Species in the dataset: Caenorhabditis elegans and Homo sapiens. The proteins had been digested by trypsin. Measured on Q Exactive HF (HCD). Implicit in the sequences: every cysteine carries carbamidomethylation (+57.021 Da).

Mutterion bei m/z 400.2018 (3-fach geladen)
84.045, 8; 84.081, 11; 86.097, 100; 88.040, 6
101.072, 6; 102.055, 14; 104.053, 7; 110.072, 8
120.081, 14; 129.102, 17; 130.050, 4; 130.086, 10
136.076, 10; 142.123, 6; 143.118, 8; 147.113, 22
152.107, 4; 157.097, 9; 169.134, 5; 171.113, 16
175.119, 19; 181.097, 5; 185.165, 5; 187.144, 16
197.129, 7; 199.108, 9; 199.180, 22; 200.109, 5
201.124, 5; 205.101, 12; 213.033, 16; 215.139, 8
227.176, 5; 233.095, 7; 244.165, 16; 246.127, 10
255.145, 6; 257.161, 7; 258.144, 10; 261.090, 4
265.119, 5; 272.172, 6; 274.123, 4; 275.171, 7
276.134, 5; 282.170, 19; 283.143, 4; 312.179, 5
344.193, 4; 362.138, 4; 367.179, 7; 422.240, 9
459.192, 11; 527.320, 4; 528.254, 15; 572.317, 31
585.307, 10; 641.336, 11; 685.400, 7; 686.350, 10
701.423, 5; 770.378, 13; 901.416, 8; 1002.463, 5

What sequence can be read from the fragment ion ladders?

The precursor at m/z 400.2018 with charge 3+ has a neutral mass of 1197.584 Da.

The y ladder begins at 19.018 (water plus a proton) and is read from the C-terminus:
y1 175.119: +156.101 = R
y2 312.179: +137.060 = H
y4 528.254: +216.075 = a mass that would fit D + T, or E + S
y5 641.336: +113.082 = L/I
y6 770.378: +129.042 = E
y7 901.416: +131.038 = M
y8 1002.463: +101.047 = T
Subtract the last y ion from the whole peptide (MH+): 196.13 = a mass that would fit P + V

What the steps support is <196.13>TMEL<216.075>HR; they leave the rest open. L stands for leucine or isoleucine, which have the same mass.

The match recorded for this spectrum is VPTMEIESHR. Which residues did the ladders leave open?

VP accounts for the 196.13 gap (calc. 196.121).
ES accounts for the 216.075 gap (calc. 216.075).
Whole peptide: calculated 1197.581 Da, measured 1197.584.

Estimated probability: 99%
Ions assigned: {"86.097": "immonium L/I", "175.119": "y(1)", "528.254": "y(4)", "102.055": "immonium E", "770.378": "y(6)", "459.192": "internal-PTME", "641.336": "y(5)", "110.072": "immonium H", "84.045": "immonium E-H2O", "901.416": "y(7)", "197.129": "b(2)", "104.053": "immonium M", "367.179": "y(9)³⁺", "200.109": "y(3)²⁺", "1002.463": "y(8)", "169.134": "a(2)", "312.179": "y(2)", "362.138": "internal-TME"}